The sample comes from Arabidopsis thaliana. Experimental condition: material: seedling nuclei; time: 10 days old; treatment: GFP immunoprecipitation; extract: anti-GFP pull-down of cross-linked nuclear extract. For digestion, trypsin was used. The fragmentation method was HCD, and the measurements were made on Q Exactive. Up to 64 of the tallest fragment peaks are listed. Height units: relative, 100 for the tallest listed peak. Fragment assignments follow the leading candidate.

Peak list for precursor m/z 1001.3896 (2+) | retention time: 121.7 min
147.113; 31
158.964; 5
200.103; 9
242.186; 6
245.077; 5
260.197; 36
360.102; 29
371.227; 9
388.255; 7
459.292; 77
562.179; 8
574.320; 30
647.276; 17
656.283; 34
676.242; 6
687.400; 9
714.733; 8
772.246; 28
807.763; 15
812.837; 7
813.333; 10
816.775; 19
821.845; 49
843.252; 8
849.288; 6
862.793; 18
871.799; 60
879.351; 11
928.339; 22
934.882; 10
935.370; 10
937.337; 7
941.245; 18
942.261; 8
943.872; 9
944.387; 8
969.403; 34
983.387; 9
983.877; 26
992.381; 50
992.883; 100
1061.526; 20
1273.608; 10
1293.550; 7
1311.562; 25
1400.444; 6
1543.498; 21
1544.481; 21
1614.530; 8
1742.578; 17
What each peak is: 147.113 = y1, 260.197 = y2, 388.255 = y3, 459.292 = y4, 574.320 = y5, 687.400 = y6, 1061.526 = y9, 1311.562 = y11, 656.283 = y11²⁺, 821.845 = y14²⁺, 879.351 = y15²⁺, 943.872 = y16²⁺, 245.077 = b2, 360.102 = b3, 562.179 = b5, 941.245 = b8, 1543.498 = b13, 1614.530 = b14, 1742.578 = b15, 242.186 = y2-H2O, 371.227 = y3-NH3, 1293.550 = y11-H2O, 647.276 = y11-H2O²⁺, 812.837 = y14-H2O²⁺, 813.333 = y14-NH3²⁺, 934.882 = y16-H2O²⁺, 935.370 = y16-NH3²⁺, 992.381 = precursor-H2O²⁺, 992.883 = precursor-NH3²⁺, 200.103 = internal-AQ
Assignment: DEDMAEPDNMEIDAQIK plus a calcium ion in place of two protons (+37.947 Da), site not determined (0.90)
Observed mass: 2000.765 Da